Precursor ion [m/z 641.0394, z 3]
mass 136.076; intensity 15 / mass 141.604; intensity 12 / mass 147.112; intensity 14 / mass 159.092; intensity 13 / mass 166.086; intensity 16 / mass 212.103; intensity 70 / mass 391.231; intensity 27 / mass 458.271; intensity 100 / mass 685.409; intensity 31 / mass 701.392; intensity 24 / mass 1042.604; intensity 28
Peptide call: GGPNIITLLDIIKDPVSR
Estimated probability: 0.90
Other candidates: none
Modified residues: none | Elemental formula: C86H149N23O26 | Calculated monoisotopic mass: 1920.1044 Da | Bonds covered: 4 of 17 | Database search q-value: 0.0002 | Observed mass: 1920.096 Da
Peak assignments:
  212.103 b3
  458.271 y4
  685.409 y12++
  701.392 y6

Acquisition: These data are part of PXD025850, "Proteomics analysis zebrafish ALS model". The sample material stems from Danio rerio. Recorded for this sample: material: whole larvae; time: 6 days post fertilization. Enzyme: trypsin. The spectra were recorded on Q Exactive.